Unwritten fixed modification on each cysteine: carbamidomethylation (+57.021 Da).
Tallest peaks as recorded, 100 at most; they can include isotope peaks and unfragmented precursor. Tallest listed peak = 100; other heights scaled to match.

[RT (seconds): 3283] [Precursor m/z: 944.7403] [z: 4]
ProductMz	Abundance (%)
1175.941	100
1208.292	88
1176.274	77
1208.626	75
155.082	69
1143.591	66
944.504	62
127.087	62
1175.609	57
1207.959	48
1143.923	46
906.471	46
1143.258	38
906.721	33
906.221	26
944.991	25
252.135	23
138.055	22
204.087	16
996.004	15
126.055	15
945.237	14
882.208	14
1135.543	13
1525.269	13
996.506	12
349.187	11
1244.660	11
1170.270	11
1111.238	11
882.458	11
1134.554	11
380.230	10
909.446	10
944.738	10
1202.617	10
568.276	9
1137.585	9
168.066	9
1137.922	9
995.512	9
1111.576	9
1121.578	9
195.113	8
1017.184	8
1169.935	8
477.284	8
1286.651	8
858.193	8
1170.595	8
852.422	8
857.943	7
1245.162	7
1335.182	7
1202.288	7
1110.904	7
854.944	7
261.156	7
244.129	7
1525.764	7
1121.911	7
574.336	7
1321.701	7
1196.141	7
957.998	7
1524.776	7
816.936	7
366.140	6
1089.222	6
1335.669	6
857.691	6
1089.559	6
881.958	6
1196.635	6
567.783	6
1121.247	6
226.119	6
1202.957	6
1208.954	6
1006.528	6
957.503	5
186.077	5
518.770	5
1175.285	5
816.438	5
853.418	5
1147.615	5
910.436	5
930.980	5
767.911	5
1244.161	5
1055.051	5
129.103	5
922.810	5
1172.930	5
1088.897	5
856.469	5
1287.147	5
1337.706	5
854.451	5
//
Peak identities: 261.156 [y2]; 852.422 [y8]; 909.446 [y9]; 1135.543 [y11]; 568.276 [y11^2]; 854.944 [y17^2]; 996.004 [y20^2]; 1286.651 [y26^2]; 1335.182 [y27^2]; 922.810 [y28^3]; 1524.776 [y31^2]; 1110.904 [y34^3]; 1143.258 [y35^3]; 1175.609 [y36^3]; 881.958 [y36^4]; 1207.959 [y37^3]; 906.221 [y37^4]; 155.082 [b2]; 252.135 [b3]; 349.187 [b4]; 129.103 [y1-H2O]; 244.129 [y2-NH3]; 127.087 [a2]; 944.738 [parent^4]; 195.113 [int. PP]; 226.119 [int. PQ]; 380.230 [int. PPGK]; 477.284 [int. PPPGK]; 574.336 [int. PPPPGK]; 853.418 [y8 isotope]; 882.208 [y36^4 isotope]; 882.458 [y36^4 2nd isotope]; 906.471 [y37^4 isotope]; 906.721 [y37^4 2nd isotope]; 944.991 [parent^4 isotope]; 945.237 [parent^4 2nd isotope]; 996.506 [y20^2 isotope]; 1111.238 [y34^3 isotope]; 1111.576 [y34^3 2nd isotope]; 1143.591 [y35^3 isotope]; 1143.923 [y35^3 2nd isotope]; 1175.941 [y36^3 isotope]; 1176.274 [y36^3 2nd isotope]; 1208.292 [y37^3 isotope]; 1208.626 [y37^3 2nd isotope]; 1208.954 [y37^3 3rd isotope]; 1287.147 [y26^2 isotope]; 1525.269 [y31^2 isotope]; 1525.764 [y31^2 2nd isotope]
Putative IDs:
1. GPPPPPGKPQGPPPQGGNKPQGPPPPGKPQ(deam)GPPPQGDNK (confidence 0.95)
Modified residues: deamidation on Q30; Chemical formula: C169H259N49O50; Calculated mass: 3774.9230 Da; Mass error: +2.4 ppm; From protein: Basic salivary proline-rich protein 2 (PRB2, P02812); Order not shown by the fragments: G1-P2, P6-K8, P9-G11, P14-K19, P20-G22, P23-K28, P29-Q30, P32-D37, N38-K39

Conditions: The sample was sourced from Homo sapiens. Recorded for this sample: material: stimulated saliva; extract: LysC and trypsin digest; method: nano-LC C18 reversed phase, Q Exactive HF, top12 DDA HCD. Fragment ions were generated by HCD.